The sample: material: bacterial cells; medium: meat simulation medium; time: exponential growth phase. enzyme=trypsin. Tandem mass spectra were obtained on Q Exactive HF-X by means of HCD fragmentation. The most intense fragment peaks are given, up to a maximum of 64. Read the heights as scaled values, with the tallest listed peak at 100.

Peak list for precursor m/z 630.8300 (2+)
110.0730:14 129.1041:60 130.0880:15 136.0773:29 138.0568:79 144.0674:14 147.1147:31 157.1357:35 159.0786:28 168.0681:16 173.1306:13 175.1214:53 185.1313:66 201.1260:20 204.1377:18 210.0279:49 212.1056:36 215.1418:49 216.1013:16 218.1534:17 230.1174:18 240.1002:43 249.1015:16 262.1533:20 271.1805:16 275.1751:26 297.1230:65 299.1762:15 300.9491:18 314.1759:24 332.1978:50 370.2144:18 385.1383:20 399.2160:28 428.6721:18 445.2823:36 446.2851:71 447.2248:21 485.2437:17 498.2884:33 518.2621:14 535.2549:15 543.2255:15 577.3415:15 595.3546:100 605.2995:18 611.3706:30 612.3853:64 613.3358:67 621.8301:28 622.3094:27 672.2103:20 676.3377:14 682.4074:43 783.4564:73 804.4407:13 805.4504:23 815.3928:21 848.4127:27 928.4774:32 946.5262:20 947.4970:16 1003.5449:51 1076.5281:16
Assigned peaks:
129.1041: y1-H2O
130.0880: y1-NH3
147.1147: y1
157.1357: a2
185.1313: b2
275.1751: y2
314.1759: b3
621.8301: precursor-H2O²⁺
622.3094: precursor-NH3²⁺
848.4127: y7
1076.5281: y9
Candidate sequences:
#1 IAEVTN[Deamidated]EVEQK: 65%
#2 other: 35%
Neutral mass: 1259.645 Da